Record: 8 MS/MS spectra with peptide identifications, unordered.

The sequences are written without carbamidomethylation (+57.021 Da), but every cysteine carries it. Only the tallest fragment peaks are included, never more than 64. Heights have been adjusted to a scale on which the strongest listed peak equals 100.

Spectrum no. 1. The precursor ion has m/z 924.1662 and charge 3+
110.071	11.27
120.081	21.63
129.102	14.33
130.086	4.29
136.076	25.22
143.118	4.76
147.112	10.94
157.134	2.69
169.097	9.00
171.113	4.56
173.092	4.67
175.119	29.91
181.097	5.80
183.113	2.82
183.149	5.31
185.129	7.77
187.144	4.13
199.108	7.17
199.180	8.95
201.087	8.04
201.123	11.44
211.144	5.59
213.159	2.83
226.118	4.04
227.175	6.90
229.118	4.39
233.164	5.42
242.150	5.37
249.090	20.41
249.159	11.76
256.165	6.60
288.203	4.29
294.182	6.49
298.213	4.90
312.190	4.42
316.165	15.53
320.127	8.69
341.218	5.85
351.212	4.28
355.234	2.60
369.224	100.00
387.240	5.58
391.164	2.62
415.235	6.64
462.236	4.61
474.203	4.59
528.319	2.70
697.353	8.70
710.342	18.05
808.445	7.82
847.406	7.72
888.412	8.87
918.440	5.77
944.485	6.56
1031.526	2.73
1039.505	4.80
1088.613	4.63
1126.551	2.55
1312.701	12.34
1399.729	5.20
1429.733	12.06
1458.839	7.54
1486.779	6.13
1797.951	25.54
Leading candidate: M(+15.99)TAATALAILPTLSSPALLAHPEDPPR
Probability correct: 0.99
Peak labels:
110.071	11.27 <imm(H)>
120.081	21.63 <unassigned>
129.102	14.33 <unassigned>
130.086	4.29 <unassigned>
136.076	25.22 <unassigned>
143.118	4.76 <unassigned>
147.112	10.94 <unassigned>
157.134	2.69 <int. AL-CO>
169.097	9.00 <int. PA>
171.113	4.56 <int. PT-CO>
173.092	4.67 <int. TA>
175.119	29.91 <y1>
181.097	5.80 <int. PT-H2O>
183.113	2.82 <int. LS-H2O>
183.149	5.31 <int. LP-CO>
185.129	7.77 <int. AL>
187.144	4.13 <unassigned>
199.108	7.17 <int. PT>
199.180	8.95 <int. IL-CO>
201.087	8.04 <unassigned>
201.123	11.44 <int. LS>
211.144	5.59 <int. LP>
213.159	2.83 <unassigned>
226.118	4.04 <unassigned>
227.175	6.90 <int. IL>
229.118	4.39 <unassigned>
233.164	5.42 <unassigned>
242.150	5.37 <unassigned>
249.090	20.41 <b2>
249.159	11.76 <unassigned>
256.165	6.60 <int. ALA>
288.203	4.29 <unassigned>
294.182	6.49 <int. LPT-H2O>
298.213	4.90 <int. LAI>
312.190	4.42 <int. LPT>
316.165	15.53 <unassigned>
320.127	8.69 <b3>
341.218	5.85 <unassigned>
351.212	4.28 <y3-H2O>
355.234	2.60 <unassigned>
369.224	100.00 <y3>
387.240	5.58 <unassigned>
391.164	2.62 <b4>
415.235	6.64 <unassigned>
462.236	4.61 <unassigned>
474.203	4.59 <b5-H2O>
528.319	2.70 <unassigned>
697.353	8.70 <unassigned>
710.342	18.05 <y6>
808.445	7.82 <unassigned>
847.406	7.72 <y7>
888.412	8.87 <unassigned>
918.440	5.77 <y8>
944.485	6.56 <unassigned>
1031.526	2.73 <y9>
1039.505	4.80 <unassigned>
1088.613	4.63 <unassigned>
1126.551	2.55 <unassigned>
1312.701	12.34 <y12>
1399.729	5.20 <y13>
1429.733	12.06 <unassigned>
1458.839	7.54 <unassigned>
1486.779	6.13 <unassigned>
1797.951	25.54 <y17>

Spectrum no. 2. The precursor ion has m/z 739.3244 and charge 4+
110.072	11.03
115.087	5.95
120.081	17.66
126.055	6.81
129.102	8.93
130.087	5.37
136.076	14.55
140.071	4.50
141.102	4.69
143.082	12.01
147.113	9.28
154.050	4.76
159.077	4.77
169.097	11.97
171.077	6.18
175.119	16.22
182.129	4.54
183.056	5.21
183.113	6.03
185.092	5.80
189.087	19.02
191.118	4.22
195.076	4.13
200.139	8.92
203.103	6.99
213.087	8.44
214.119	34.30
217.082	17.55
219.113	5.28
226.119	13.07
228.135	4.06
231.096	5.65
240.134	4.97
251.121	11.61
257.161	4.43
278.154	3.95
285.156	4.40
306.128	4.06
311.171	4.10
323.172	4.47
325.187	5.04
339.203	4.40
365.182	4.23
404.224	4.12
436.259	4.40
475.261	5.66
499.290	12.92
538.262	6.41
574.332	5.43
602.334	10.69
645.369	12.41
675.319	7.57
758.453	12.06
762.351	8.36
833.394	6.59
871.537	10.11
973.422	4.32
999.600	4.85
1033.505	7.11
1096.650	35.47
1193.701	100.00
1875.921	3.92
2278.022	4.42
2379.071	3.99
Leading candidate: SEETETGDDDELDRDTIGTLSHSFER
Probability correct: 0.90
Peak labels:
110.072	11.03 <imm(H)>
115.087	5.95 <unassigned>
120.081	17.66 <imm(F)>
126.055	6.81 <unassigned>
129.102	8.93 <unassigned>
130.087	5.37 <unassigned>
136.076	14.55 <unassigned>
140.071	4.50 <unassigned>
141.102	4.69 <unassigned>
143.082	12.01 <unassigned>
147.113	9.28 <unassigned>
154.050	4.76 <unassigned>
159.077	4.77 <unassigned>
169.097	11.97 <unassigned>
171.077	6.18 <unassigned>
175.119	16.22 <y1>
182.129	4.54 <unassigned>
183.056	5.21 <unassigned>
183.113	6.03 <unassigned>
185.092	5.80 <unassigned>
189.087	19.02 <a2>
191.118	4.22 <unassigned>
195.076	4.13 <unassigned>
200.139	8.92 <unassigned>
203.103	6.99 <unassigned>
213.087	8.44 <unassigned>
214.119	34.30 <unassigned>
217.082	17.55 <b2>
219.113	5.28 <unassigned>
226.119	13.07 <y3++>
228.135	4.06 <unassigned>
231.096	5.65 <unassigned>
240.134	4.97 <unassigned>
251.121	11.61 <unassigned>
257.161	4.43 <unassigned>
278.154	3.95 <unassigned>
285.156	4.40 <unassigned>
306.128	4.06 <unassigned>
311.171	4.10 <unassigned>
323.172	4.47 <unassigned>
325.187	5.04 <unassigned>
339.203	4.40 <unassigned>
365.182	4.23 <unassigned>
404.224	4.12 <unassigned>
436.259	4.40 <unassigned>
475.261	5.66 <unassigned>
499.290	12.92 <unassigned>
538.262	6.41 <y4>
574.332	5.43 <unassigned>
602.334	10.69 <unassigned>
645.369	12.41 <unassigned>
675.319	7.57 <y5>
758.453	12.06 <unassigned>
762.351	8.36 <y6>
833.394	6.59 <unassigned>
871.537	10.11 <unassigned>
973.422	4.32 <unassigned>
999.600	4.85 <unassigned>
1033.505	7.11 <y9>
1096.650	35.47 <unassigned>
1193.701	100.00 <unassigned>
1875.921	3.92 <y16>
2278.022	4.42 <y20>
2379.071	3.99 <y21>

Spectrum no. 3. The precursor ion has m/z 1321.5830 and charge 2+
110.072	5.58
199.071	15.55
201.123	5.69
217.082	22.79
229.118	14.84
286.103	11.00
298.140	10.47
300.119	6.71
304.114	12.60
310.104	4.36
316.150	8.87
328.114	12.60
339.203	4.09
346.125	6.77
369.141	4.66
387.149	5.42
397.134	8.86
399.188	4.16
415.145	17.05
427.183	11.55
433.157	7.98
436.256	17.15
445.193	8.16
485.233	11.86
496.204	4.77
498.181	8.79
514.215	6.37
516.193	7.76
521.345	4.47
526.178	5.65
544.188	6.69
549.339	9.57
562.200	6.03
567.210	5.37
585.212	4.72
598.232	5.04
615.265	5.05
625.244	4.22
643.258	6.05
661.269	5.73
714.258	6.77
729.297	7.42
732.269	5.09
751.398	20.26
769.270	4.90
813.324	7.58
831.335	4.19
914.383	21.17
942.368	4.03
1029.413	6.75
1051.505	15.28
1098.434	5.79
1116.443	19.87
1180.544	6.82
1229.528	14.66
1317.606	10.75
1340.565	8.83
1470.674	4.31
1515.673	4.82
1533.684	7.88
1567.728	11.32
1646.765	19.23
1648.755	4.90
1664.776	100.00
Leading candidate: VESESESTEPPLQLSDGQDEHSEL
Probability correct: 0.99
Peak labels:
110.072	5.58 <imm(H)>
199.071	15.55 <int. ES-H2O>
201.123	5.69 <a2>
217.082	22.79 <int. ES>
229.118	14.84 <b2>
286.103	11.00 <int. SES-H2O>
298.140	10.47 <b3-H2O>
300.119	6.71 <unassigned>
304.114	12.60 <int. SES>
310.104	4.36 <unassigned>
316.150	8.87 <b3>
328.114	12.60 <int. ESE-H2O>
339.203	4.09 <int. PLQ>
346.125	6.77 <int. ESE>
369.141	4.66 <unassigned>
387.149	5.42 <unassigned>
397.134	8.86 <unassigned>
399.188	4.16 <unassigned>
415.145	17.05 <unassigned>
427.183	11.55 <b4-H2O>
433.157	7.98 <int. ESES>
436.256	17.15 <int. PPLQ>
445.193	8.16 <b4>
485.233	11.86 <y4>
496.204	4.77 <unassigned>
498.181	8.79 <unassigned>
514.215	6.37 <b5-H2O>
516.193	7.76 <unassigned>
521.345	4.47 <unassigned>
526.178	5.65 <unassigned>
544.188	6.69 <unassigned>
549.339	9.57 <int. PPLQL>
562.200	6.03 <unassigned>
567.210	5.37 <unassigned>
585.212	4.72 <unassigned>
598.232	5.04 <unassigned>
615.265	5.05 <unassigned>
625.244	4.22 <unassigned>
643.258	6.05 <b6-H2O>
661.269	5.73 <b6>
714.258	6.77 <unassigned>
729.297	7.42 <unassigned>
732.269	5.09 <unassigned>
751.398	20.26 <unassigned>
769.270	4.90 <unassigned>
813.324	7.58 <unassigned>
831.335	4.19 <b8-H2O>
914.383	21.17 <y8>
942.368	4.03 <unassigned>
1029.413	6.75 <y9>
1051.505	15.28 <unassigned>
1098.434	5.79 <y10-H2O>
1116.443	19.87 <y10>
1180.544	6.82 <unassigned>
1229.528	14.66 <y11>
1317.606	10.75 <unassigned>
1340.565	8.83 <y12-NH3>
1470.674	4.31 <y13>
1515.673	4.82 <unassigned>
1533.684	7.88 <unassigned>
1567.728	11.32 <y14>
1646.765	19.23 <y15-H2O>
1648.755	4.90 <unassigned>
1664.776	100.00 <y15>

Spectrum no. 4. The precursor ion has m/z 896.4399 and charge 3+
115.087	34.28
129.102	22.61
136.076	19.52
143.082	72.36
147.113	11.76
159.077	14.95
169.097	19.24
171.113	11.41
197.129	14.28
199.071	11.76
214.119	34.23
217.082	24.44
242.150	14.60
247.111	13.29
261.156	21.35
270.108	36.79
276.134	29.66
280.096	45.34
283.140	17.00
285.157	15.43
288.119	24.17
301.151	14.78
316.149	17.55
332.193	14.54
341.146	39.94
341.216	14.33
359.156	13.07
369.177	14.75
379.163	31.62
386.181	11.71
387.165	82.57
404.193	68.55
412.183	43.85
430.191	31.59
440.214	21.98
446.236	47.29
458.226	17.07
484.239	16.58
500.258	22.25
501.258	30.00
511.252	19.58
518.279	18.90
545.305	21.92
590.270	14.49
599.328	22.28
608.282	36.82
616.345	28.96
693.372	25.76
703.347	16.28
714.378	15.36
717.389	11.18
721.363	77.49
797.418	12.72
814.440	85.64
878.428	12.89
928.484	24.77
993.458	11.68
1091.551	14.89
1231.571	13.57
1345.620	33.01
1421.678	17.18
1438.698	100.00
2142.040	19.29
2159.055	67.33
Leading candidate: AAASEVPTQGSHLPSYYNPTAVNANK
Probability correct: 0.99
Peak labels:
115.087	34.28 <a2>
129.102	22.61 <y1-H2O>
136.076	19.52 <imm(Y)>
143.082	72.36 <b2>
147.113	11.76 <y1>
159.077	14.95 <int. AS>
169.097	19.24 <unassigned>
171.113	11.41 <int. AV>
197.129	14.28 <int. VP>
199.071	11.76 <int. SE-H2O>
214.119	34.23 <b3>
217.082	24.44 <int. SE>
242.150	14.60 <unassigned>
247.111	13.29 <unassigned>
261.156	21.35 <y2>
270.108	36.79 <int. ASE-H2O>
276.134	29.66 <unassigned>
280.096	45.34 <unassigned>
283.140	17.00 <b4-H2O>
285.157	15.43 <int. AVN>
288.119	24.17 <int. ASE>
301.151	14.78 <b4>
316.149	17.55 <int. SEV>
332.193	14.54 <y3>
341.146	39.94 <unassigned>
341.216	14.33 <unassigned>
359.156	13.07 <int. AASE>
369.177	14.75 <unassigned>
379.163	31.62 <unassigned>
386.181	11.71 <unassigned>
387.165	82.57 <unassigned>
404.193	68.55 <unassigned>
412.183	43.85 <b5-H2O>
430.191	31.59 <b5>
440.214	21.98 <unassigned>
446.236	47.29 <y4>
458.226	17.07 <unassigned>
484.239	16.58 <unassigned>
500.258	22.25 <unassigned>
501.258	30.00 <unassigned>
511.252	19.58 <b6-H2O>
518.279	18.90 <unassigned>
545.305	21.92 <y5>
590.270	14.49 <unassigned>
599.328	22.28 <unassigned>
608.282	36.82 <int. PTQGSH>
616.345	28.96 <y6>
693.372	25.76 <unassigned>
703.347	16.28 <unassigned>
714.378	15.36 <unassigned>
717.389	11.18 <y7>
721.363	77.49 <unassigned>
797.418	12.72 <y8-NH3>
814.440	85.64 <y8>
878.428	12.89 <unassigned>
928.484	24.77 <y9>
993.458	11.68 <unassigned>
1091.551	14.89 <y10>
1231.571	13.57 <unassigned>
1345.620	33.01 <unassigned>
1421.678	17.18 <y13-NH3>
1438.698	100.00 <y13>
2142.040	19.29 <y20-NH3>
2159.055	67.33 <y20>

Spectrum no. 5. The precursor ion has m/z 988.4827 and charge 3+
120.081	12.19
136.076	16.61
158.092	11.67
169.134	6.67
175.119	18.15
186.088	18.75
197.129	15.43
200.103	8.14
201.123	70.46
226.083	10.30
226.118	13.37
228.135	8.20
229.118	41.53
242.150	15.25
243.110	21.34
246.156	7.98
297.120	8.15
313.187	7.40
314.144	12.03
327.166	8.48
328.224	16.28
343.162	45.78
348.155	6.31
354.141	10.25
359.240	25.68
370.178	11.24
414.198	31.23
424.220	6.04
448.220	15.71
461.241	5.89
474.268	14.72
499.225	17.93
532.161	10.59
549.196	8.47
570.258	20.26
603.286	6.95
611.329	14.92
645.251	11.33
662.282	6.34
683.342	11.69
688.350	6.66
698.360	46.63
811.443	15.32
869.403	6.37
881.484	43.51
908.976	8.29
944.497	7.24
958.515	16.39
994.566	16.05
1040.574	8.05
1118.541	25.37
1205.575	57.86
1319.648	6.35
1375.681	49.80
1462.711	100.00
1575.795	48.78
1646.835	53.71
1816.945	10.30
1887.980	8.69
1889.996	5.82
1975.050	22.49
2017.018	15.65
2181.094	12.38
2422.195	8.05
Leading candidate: DLNAQNQYEAGLALSGLSCFISHDLAR
Probability correct: 0.99
Peak labels:
120.081	12.19 <imm(F)>
136.076	16.61 <imm(Y)>
158.092	11.67 <y1-NH3>
169.134	6.67 <unassigned>
175.119	18.15 <y1>
186.088	18.75 <int. NA>
197.129	15.43 <unassigned>
200.103	8.14 <int. AQ>
201.123	70.46 <a2>
226.083	10.30 <unassigned>
226.118	13.37 <unassigned>
228.135	8.20 <int. LN>
229.118	41.53 <b2>
242.150	15.25 <int. AGL>
243.110	21.34 <int. QN>
246.156	7.98 <y2>
297.120	8.15 <unassigned>
313.187	7.40 <int. AGLA>
314.144	12.03 <int. NAQ>
327.166	8.48 <unassigned>
328.224	16.28 <unassigned>
343.162	45.78 <b3>
348.155	6.31 <unassigned>
354.141	10.25 <unassigned>
359.240	25.68 <y3>
370.178	11.24 <unassigned>
414.198	31.23 <b4>
424.220	6.04 <unassigned>
448.220	15.71 <unassigned>
461.241	5.89 <unassigned>
474.268	14.72 <y4>
499.225	17.93 <unassigned>
532.161	10.59 <unassigned>
549.196	8.47 <unassigned>
570.258	20.26 <unassigned>
603.286	6.95 <y10++>
611.329	14.92 <y5>
645.251	11.33 <unassigned>
662.282	6.34 <unassigned>
683.342	11.69 <unassigned>
688.350	6.66 <y12++>
698.360	46.63 <y6>
811.443	15.32 <y7>
869.403	6.37 <unassigned>
881.484	43.51 <unassigned>
908.976	8.29 <y17++>
944.497	7.24 <y18++>
958.515	16.39 <y8>
994.566	16.05 <unassigned>
1040.574	8.05 <unassigned>
1118.541	25.37 <y9>
1205.575	57.86 <y10>
1319.648	6.35 <unassigned>
1375.681	49.80 <y12>
1462.711	100.00 <y13>
1575.795	48.78 <y14>
1646.835	53.71 <y15>
1816.945	10.30 <y17>
1887.980	8.69 <y18>
1889.996	5.82 <unassigned>
1975.050	22.49 <unassigned>
2017.018	15.65 <y19>
2181.094	12.38 <unassigned>
2422.195	8.05 <y22>

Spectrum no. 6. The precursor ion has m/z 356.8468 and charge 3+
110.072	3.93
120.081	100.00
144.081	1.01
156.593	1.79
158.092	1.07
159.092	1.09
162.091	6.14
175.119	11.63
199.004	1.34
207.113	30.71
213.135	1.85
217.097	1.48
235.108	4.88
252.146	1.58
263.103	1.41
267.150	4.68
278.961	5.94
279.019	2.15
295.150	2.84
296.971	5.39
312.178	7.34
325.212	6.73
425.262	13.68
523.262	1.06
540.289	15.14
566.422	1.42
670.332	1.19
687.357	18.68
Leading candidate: FSFFDIHR
Probability correct: 0.99
Peak labels:
110.072	3.93 <imm(H)>
120.081	100.00 <imm(F)>
144.081	1.01 <unassigned>
156.593	1.79 <y2++>
158.092	1.07 <y1-NH3>
159.092	1.09 <unassigned>
162.091	6.14 <unassigned>
175.119	11.63 <y1>
199.004	1.34 <unassigned>
207.113	30.71 <a2>
213.135	1.85 <y3++>
217.097	1.48 <b2-H2O>
235.108	4.88 <b2>
252.146	1.58 <unassigned>
263.103	1.41 <int. FD>
267.150	4.68 <unassigned>
278.961	5.94 <unassigned>
279.019	2.15 <unassigned>
295.150	2.84 <y2-NH3>
296.971	5.39 <unassigned>
312.178	7.34 <y2>
325.212	6.73 <unassigned>
425.262	13.68 <y3>
523.262	1.06 <y4-NH3>
540.289	15.14 <y4>
566.422	1.42 <unassigned>
670.332	1.19 <y5-NH3>
687.357	18.68 <y5>

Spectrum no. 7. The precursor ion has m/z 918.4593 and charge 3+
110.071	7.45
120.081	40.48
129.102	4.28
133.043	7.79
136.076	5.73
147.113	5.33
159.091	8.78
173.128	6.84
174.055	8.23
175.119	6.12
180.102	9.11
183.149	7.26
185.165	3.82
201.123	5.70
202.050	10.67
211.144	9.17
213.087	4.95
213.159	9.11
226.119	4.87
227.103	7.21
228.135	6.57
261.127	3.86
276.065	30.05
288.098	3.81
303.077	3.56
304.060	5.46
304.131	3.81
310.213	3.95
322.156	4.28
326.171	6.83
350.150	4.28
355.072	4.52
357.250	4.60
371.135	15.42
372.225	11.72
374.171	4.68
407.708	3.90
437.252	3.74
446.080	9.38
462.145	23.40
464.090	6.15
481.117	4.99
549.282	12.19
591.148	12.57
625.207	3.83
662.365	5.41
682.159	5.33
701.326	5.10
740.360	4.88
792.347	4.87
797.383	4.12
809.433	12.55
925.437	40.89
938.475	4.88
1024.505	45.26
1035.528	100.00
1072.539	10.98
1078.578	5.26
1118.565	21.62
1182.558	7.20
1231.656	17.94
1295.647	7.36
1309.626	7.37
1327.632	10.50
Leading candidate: SIVHSSEGQVFSSIIM(+15.99)PEFITLCR
Probability correct: 0.99
Peak labels:
110.071	7.45 <imm(H)>
120.081	40.48 <imm(F)>
129.102	4.28 <unassigned>
133.043	7.79 <imm(C(cam))>
136.076	5.73 <unassigned>
147.113	5.33 <unassigned>
159.091	8.78 <unassigned>
173.128	6.84 <a2>
174.055	8.23 <unassigned>
175.119	6.12 <y1>
180.102	9.11 <unassigned>
183.149	7.26 <unassigned>
185.165	3.82 <int. IV-CO>
201.123	5.70 <b2>
202.050	10.67 <unassigned>
211.144	9.17 <unassigned>
213.087	4.95 <unassigned>
213.159	9.11 <int. IV>
226.119	4.87 <unassigned>
227.103	7.21 <int. PE>
228.135	6.57 <int. QV>
261.127	3.86 <int. IM(+15.99)>
276.065	30.05 <unassigned>
288.098	3.81 <unassigned>
303.077	3.56 <unassigned>
304.060	5.46 <unassigned>
304.131	3.81 <unassigned>
310.213	3.95 <unassigned>
322.156	4.28 <unassigned>
326.171	6.83 <unassigned>
350.150	4.28 <unassigned>
355.072	4.52 <unassigned>
357.250	4.60 <unassigned>
371.135	15.42 <unassigned>
372.225	11.72 <unassigned>
374.171	4.68 <int. PEF>
407.708	3.90 <unassigned>
437.252	3.74 <b4>
446.080	9.38 <unassigned>
462.145	23.40 <unassigned>
464.090	6.15 <unassigned>
481.117	4.99 <unassigned>
549.282	12.19 <y4>
591.148	12.57 <unassigned>
625.207	3.83 <unassigned>
662.365	5.41 <y5>
682.159	5.33 <unassigned>
701.326	5.10 <unassigned>
740.360	4.88 <b7>
792.347	4.87 <unassigned>
797.383	4.12 <b8>
809.433	12.55 <y6>
925.437	40.89 <b9>
938.475	4.88 <y7>
1024.505	45.26 <b10>
1035.528	100.00 <y8>
1072.539	10.98 <unassigned>
1078.578	5.26 <unassigned>
1118.565	21.62 <y9-CH4SO>
1182.558	7.20 <y9>
1231.656	17.94 <y10-CH4SO>
1295.647	7.36 <y10>
1309.626	7.37 <unassigned>
1327.632	10.50 <b13-H2O>

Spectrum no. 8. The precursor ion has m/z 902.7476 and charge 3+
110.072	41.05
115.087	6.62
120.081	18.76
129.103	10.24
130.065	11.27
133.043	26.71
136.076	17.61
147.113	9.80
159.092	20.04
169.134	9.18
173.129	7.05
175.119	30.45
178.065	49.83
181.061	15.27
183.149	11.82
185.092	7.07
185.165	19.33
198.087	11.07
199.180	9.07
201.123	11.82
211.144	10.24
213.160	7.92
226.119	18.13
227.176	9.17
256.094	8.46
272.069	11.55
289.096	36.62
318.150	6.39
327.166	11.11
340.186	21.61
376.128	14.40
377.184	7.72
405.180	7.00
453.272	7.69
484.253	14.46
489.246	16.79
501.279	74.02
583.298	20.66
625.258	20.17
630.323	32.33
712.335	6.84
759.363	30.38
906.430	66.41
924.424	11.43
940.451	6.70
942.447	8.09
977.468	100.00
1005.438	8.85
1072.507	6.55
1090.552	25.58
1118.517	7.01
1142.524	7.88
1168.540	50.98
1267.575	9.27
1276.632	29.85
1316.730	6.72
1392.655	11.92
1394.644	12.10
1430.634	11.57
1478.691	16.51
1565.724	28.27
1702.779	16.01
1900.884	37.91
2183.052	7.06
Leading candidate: CQSM(+15.99)GLLPTHSSDWLAFEEPQTR
Probability correct: 0.99
Peak labels:
110.072	41.05 <imm(H)>
115.087	6.62 <unassigned>
120.081	18.76 <imm(F)>
129.103	10.24 <unassigned>
130.065	11.27 <unassigned>
133.043	26.71 <a1>
136.076	17.61 <unassigned>
147.113	9.80 <unassigned>
159.092	20.04 <imm(W)>
169.134	9.18 <unassigned>
173.129	7.05 <unassigned>
175.119	30.45 <y1>
178.065	49.83 <unassigned>
181.061	15.27 <unassigned>
183.149	11.82 <int. LP-CO>
185.092	7.07 <unassigned>
185.165	19.33 <unassigned>
198.087	11.07 <unassigned>
199.180	9.07 <int. LL-CO>
201.123	11.82 <unassigned>
211.144	10.24 <int. LP>
213.160	7.92 <unassigned>
226.119	18.13 <int. PQ>
227.176	9.17 <int. LL>
256.094	8.46 <unassigned>
272.069	11.55 <b2-NH3>
289.096	36.62 <b2>
318.150	6.39 <int. M(+15.99)GL>
327.166	11.11 <int. PQT>
340.186	21.61 <unassigned>
376.128	14.40 <b3>
377.184	7.72 <unassigned>
405.180	7.00 <int. SM(+15.99)GL>
453.272	7.69 <unassigned>
484.253	14.46 <y4-NH3>
489.246	16.79 <unassigned>
501.279	74.02 <y4>
583.298	20.66 <unassigned>
625.258	20.17 <int. PTHSSD>
630.323	32.33 <y5>
712.335	6.84 <unassigned>
759.363	30.38 <y6>
906.430	66.41 <y7>
924.424	11.43 <unassigned>
940.451	6.70 <b9-CH4SO>
942.447	8.09 <unassigned>
977.468	100.00 <y8>
1005.438	8.85 <unassigned>
1072.507	6.55 <unassigned>
1090.552	25.58 <y9>
1118.517	7.01 <unassigned>
1142.524	7.88 <unassigned>
1168.540	50.98 <unassigned>
1267.575	9.27 <unassigned>
1276.632	29.85 <y10>
1316.730	6.72 <unassigned>
1392.655	11.92 <unassigned>
1394.644	12.10 <unassigned>
1430.634	11.57 <unassigned>
1478.691	16.51 <y12>
1565.724	28.27 <y13>
1702.779	16.01 <y14>
1900.884	37.91 <y16>
2183.052	7.06 <unassigned>

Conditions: The study's record names Spodoptera frugiperda and Trichoplusia ni. The proteins were cleaved with trypsin. Charge deconvolution was applied to those fragments whose charge was readable.